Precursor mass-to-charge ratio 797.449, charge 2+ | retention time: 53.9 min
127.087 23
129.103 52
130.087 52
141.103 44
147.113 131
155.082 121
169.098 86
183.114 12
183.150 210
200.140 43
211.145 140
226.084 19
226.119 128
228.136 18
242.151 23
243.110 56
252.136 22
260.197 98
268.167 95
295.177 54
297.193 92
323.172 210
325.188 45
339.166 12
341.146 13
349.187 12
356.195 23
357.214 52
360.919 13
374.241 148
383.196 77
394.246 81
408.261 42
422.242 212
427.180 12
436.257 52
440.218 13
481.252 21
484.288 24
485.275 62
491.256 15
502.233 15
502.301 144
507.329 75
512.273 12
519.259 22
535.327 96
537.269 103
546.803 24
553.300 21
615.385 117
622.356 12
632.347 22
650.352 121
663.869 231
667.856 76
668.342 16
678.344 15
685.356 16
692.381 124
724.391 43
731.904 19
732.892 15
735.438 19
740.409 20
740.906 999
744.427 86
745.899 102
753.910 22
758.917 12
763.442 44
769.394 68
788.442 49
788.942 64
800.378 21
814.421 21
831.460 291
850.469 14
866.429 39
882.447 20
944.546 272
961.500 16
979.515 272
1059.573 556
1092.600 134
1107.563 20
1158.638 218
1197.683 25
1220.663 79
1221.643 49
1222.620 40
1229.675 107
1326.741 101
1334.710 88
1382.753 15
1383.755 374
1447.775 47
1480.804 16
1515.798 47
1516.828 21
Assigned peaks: y1 = 147.113; y2 = 260.197; y3 = 374.241; y4 = 502.301; y5 = 615.385; y6 = 744.427; y7 = 831.460; y8 = 944.546; y9 = 1059.573; y10 = 1158.638; y11 = 1229.675; y12 = 1326.741; y12^2+ = 663.869; y13 = 1383.755; y13^2+ = 692.381; y14 = 1480.804; y14^2+ = 740.906; b2 = 211.145; b3 = 268.167; b5 = 436.257; b6 = 535.327; b7 = 650.352; b8 = 763.442; b9 = 850.469; b10 = 979.515; b11 = 1092.600; b12 = 1220.663; b13 = 1334.710; b14 = 1447.775; y1-H2O = 129.103; y1-NH3 = 130.087; y3-NH3 = 357.214; y4-H2O = 484.288; y4-NH3 = 485.275; y14-H2O^2+ = 731.904; b7-H2O = 632.347; b10-H2O = 961.500; a2 = 183.150; a5 = 408.261; a6 = 507.329; a7 = 622.356; a8 = 735.438; p-H2O^2+ = 788.442; p-NH3^2+ = 788.942; int PG-CO = 127.087; int PA-CO = 141.103; int PG = 155.082; int PA = 169.098; int NI-CO = 200.140; int GPA = 226.119; int NI = 228.136; int IQ = 242.151; int QN = 243.110; int PGP = 252.136; int PGPA = 323.172; int GPAV = 325.188; int IQN = 356.195; int PAVN[Deamidated] = 383.196; int PGPAV = 422.242; int PGPAVN[Deamidated] = 537.269
Rank 1: LPGPAVN[Deamidated]LSEIQNIK
Probability: 99%
Modifications: deamidation on N7
Organism: Homo sapiens
Neutral mass: 1592.883 Da

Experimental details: Derived from Homo sapiens. Digestion protease: trypsin. Tandem mass spectra were obtained by HCD.